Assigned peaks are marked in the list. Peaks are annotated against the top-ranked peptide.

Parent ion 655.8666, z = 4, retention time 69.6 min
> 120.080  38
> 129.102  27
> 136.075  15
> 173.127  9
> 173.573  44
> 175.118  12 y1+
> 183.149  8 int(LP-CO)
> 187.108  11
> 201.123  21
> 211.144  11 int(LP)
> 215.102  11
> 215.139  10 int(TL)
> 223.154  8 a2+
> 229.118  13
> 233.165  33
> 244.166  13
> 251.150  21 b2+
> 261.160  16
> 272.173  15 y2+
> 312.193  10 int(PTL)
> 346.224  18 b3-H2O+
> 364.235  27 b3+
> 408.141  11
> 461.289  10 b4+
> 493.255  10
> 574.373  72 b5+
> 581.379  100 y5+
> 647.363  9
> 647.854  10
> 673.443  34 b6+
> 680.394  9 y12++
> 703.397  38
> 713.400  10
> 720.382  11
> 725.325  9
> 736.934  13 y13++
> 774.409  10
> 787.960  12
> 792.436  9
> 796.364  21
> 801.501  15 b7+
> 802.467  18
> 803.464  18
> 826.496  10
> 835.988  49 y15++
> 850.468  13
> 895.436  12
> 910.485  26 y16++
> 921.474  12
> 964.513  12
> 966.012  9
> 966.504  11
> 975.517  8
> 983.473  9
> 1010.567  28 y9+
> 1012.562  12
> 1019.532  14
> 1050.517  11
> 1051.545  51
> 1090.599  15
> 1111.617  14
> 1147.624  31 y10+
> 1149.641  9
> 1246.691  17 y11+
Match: HLLPLVQC(mmts)PTLIVHGEKDPLVPR - very high, 99%
Calculated mass: 2619.4393 Da
Precursor error: -0.8 ppm
Intensity explained: 45%
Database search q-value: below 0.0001
Taxon: Mus musculus
Neutral mass: 2619.437 Da

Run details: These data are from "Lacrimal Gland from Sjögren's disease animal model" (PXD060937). The origin of the sample is Mus musculus. Proteolytic enzyme: trypsin. Run on Orbitrap Fusion ETD, fragmented with HCD.